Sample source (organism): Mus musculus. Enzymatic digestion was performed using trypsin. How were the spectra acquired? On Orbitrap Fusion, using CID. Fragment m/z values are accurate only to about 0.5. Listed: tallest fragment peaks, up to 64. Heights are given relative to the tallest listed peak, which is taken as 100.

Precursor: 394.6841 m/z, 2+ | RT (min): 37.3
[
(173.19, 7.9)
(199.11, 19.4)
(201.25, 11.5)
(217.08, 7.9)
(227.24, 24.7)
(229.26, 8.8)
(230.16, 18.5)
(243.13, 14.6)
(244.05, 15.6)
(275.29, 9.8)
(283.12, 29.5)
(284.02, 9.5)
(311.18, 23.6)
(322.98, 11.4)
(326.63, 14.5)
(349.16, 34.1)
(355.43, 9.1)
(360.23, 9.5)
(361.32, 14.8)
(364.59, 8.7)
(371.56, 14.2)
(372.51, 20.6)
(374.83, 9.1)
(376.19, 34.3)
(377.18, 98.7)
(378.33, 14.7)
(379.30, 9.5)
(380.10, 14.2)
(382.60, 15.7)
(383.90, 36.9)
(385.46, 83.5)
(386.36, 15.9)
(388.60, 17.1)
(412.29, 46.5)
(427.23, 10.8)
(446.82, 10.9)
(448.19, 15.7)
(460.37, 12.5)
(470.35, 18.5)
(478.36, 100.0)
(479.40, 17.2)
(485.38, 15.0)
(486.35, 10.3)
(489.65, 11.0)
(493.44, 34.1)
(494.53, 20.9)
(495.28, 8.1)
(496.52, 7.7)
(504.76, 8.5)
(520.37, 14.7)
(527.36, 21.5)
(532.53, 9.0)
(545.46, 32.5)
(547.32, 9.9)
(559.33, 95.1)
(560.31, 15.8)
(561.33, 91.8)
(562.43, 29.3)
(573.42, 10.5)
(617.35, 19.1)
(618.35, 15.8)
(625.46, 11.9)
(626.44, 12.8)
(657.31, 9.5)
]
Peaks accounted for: 230.16 -> b(2), 349.16 -> a(3), 360.23 -> b(3)-NH3, 377.18 -> b(3), 378.33 -> b(3)+i, 385.46 -> p-H2O²⁺, 412.29 -> y(4), 448.19 -> b(4), 559.33 -> y(5), 560.31 -> y(5)+i
Likeliest peptide: DNM(ox)APPK, probability 0.85
PTMs: oxidation on M3 | Mass error: +0.3 ppm | Share of listed intensity explained: 30% | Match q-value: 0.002 | From protein: Capping protein inhibiting regulator of actin like (Cracdl, E9Q3M9) | Residues: 469-475 | Measured neutral mass: 787.354 Da | Stretches of unproven order: D1-N2, P5-K7